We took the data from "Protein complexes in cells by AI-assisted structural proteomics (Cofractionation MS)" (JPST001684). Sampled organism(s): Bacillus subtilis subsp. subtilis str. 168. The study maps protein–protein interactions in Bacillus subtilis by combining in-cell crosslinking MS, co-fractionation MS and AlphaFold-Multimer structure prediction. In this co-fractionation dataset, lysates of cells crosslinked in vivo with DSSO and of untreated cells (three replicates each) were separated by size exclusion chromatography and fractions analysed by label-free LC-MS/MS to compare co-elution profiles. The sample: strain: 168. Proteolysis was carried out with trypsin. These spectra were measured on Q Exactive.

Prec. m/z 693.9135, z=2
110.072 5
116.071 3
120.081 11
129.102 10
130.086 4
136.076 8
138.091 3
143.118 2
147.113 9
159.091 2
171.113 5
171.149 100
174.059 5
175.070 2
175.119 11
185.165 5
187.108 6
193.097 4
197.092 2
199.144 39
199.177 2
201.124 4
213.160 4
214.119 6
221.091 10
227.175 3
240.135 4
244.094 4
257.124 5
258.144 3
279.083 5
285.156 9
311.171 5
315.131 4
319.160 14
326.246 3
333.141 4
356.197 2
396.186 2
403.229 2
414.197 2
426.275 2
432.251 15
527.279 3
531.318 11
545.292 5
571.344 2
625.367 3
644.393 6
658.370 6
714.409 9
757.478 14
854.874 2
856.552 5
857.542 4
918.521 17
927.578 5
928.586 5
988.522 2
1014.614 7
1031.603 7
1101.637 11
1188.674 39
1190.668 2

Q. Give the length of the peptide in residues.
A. It has 14 residues.

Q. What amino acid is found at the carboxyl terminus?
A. The residue is lysine (K).

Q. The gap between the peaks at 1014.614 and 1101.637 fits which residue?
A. The gap amounts to 87.023; the matching residue is serine (S) at residue mass 87.032.

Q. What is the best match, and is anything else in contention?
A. VVSSSAVLLVLGDK
Match probability: 99%
Runners-up: n/a

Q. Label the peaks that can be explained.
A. 171.149 is a2 | 199.144 is b2 | 1188.674 is y12 | 432.251 is y4 | 319.160 is y3 | 757.478 is y7 | 531.318 is y5 | 1101.637 is y11 | 129.102 is y1-H2O | 147.113 is y1 | 1014.614 is y10 | 187.108 is int(VS) | 644.393 is y6 | 185.165 is int(VL-CO) | 928.586 is y9 isotope | 927.578 is y9 | 171.113 is int(AV) | 856.552 is y8 | 213.160 is int(VL) | 240.135 is int(SAV-H2O) | 130.086 is y1-NH3 | 333.141 is int(SSSA) | 227.175 is int(LL) | 258.144 is int(SAV) | 326.246 is int(VLL) | 175.070 is int(SS) | 143.118 is int(AV-CO)